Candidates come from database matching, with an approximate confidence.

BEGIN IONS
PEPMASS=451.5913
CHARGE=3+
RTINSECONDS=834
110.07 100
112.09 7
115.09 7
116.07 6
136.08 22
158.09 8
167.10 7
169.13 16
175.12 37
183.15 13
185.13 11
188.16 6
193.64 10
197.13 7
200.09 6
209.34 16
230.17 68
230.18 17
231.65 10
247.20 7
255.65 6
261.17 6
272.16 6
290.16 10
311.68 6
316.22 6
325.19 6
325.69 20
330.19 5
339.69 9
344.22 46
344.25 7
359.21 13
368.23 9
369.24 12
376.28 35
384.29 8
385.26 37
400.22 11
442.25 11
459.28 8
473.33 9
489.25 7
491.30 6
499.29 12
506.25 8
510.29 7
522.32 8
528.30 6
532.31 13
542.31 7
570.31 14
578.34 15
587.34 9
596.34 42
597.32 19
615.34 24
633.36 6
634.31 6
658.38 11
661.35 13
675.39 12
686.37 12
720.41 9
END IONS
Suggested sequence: [+229.1629]-RYEPSDK[+229.1629]
Conf.: secure
PTMs: a TMT 6/10/11-plex tag on the N-terminus and a TMT 6/10/11-plex tag on K7
Molecular formula: C54[13C]8H99N13[15N]2O18
Precursor error: +1.4 ppm
Precursor neutral mass: 1351.752 Da
Residues the ladder does not order: Y2-E3
Peak identities: 230.17 cleaved tag | 376.28 y1 | 136.08 imm. Y | 578.34 y3 | 661.35 b3-NH3 | 532.31 b2-NH3 | 675.39 y4 | 193.64 b1++ | 339.69 b3++ | 112.09 imm. R-NH3 | 489.25 b6++ | 491.30 y2

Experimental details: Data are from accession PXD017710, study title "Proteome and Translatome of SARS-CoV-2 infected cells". Origin (species): Homo sapiens. Recorded for this sample: run type: fraction series; material: cells; fraction: 3. The peptides come from proteins digested with trypsin. Tandem mass spectra were obtained on Q Exactive HF by means of HCD fragmentation.